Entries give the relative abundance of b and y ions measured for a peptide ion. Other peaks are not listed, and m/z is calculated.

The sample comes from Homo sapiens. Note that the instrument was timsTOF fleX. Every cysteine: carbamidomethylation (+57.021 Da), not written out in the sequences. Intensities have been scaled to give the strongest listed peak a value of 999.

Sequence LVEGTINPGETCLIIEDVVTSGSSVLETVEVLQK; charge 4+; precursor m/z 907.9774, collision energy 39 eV
388.255 560 y3
579.342 550 y10++
613.356 500 b6
616.366 805 y5
816.483 581 y7
824.451 296 b8
838.459 724 y16++
881.473 662 b9
887.993 999 y17++
945.507 520 y18++
945.525 622 y8
1010.028 836 y19++
1010.515 418 b10
1058.609 510 y9
1111.563 224 b11
1271.594 418 b12
1497.762 479 b14

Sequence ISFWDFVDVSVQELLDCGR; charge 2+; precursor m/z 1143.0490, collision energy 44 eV
392.171 416 y3
507.198 999 y4
534.271 121 b4
620.282 400 y5
649.298 475 b5
733.366 279 y6
796.366 412 b6
862.409 250 y7
895.435 445 b7
990.467 475 y8
1010.462 512 b8
1089.536 191 y9
1109.530 275 b9
1176.568 479 y10
1196.562 42 b10
1275.636 233 y11
1295.631 154 b11
1390.663 262 y12
1489.732 179 y13
1552.732 216 b13

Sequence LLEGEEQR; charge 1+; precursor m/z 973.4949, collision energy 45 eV
303.178 630 y2
432.220 595 y3
561.263 380 y4
618.284 785 y5
671.325 309 b6
799.383 999 b7

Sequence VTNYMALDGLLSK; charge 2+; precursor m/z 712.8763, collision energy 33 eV
201.123 639 b2
234.145 601 y2
315.166 338 b3
347.229 639 y3
460.313 315 y4
478.230 338 b4
517.334 759 y5
609.270 796 b5
632.361 811 y6
680.307 90 b6
745.445 999 y7
793.391 75 b7
816.483 691 y8
908.418 225 b8
947.523 931 y9
1078.524 315 b10
1110.586 436 y10
1191.608 390 b11
1224.629 195 y11
1325.677 75 y12

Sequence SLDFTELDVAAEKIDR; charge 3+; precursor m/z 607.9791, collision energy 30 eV
316.150 250 b3
366.206 197 y6++
401.725 227 y7++
403.230 91 y3
451.259 155 y8++
463.219 161 b4
508.772 239 y9++
531.325 65 y4
564.266 155 b5
565.314 272 y10++
629.836 365 y11++
660.367 210 y5
680.359 529 y12++
693.309 115 b6
731.405 377 y6
753.894 431 y13++
802.442 501 y7
811.407 999 y14++
867.949 129 y15++
901.510 361 y8
921.420 54 b8
1016.537 187 y9
1129.621 96 y10
1258.664 77 y11
1359.711 87 y12

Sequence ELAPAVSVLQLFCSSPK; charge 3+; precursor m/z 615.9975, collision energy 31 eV
244.166 860 y2
314.171 755 b3
411.224 848 b4
418.230 732 y4
419.710 639 y7++
482.261 534 b5
483.739 651 y8++
578.260 976 y5
581.329 546 b6
668.361 929 b7
725.329 999 y6
766.911 836 y14++
767.430 720 b8
802.429 987 y15++
838.413 476 y7
880.514 546 b9
966.471 697 y8
1079.555 743 y9
1364.724 604 y12

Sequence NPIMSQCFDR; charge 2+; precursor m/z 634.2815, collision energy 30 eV
325.187 999 b3
437.214 360 y3
456.228 275 b4
543.260 312 b5
597.245 459 y4
725.304 473 y5
812.336 189 y6
943.376 383 y7
978.417 137 b8
1056.460 161 y8
1153.513 251 y9

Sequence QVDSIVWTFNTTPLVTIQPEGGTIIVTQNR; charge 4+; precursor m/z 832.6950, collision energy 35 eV
365.714 500 y6++
422.256 674 y7++
518.268 320 y4
529.801 511 y10++
543.277 122 b5
617.337 999 y5
642.346 349 b6
642.849 674 y12++
706.878 465 y13++
730.421 674 y6
763.420 412 y14++
813.944 674 y15++
828.425 581 b7
843.505 192 y7
863.478 453 y16++
920.020 651 y17++
929.473 273 b8
944.552 296 y8
968.547 488 y18++
1001.574 244 y9
1019.071 488 y19++
1058.595 488 y10
1187.638 290 y11
1250.674 349 y23++
1284.691 470 y12
1392.679 279 b12
1412.749 128 y13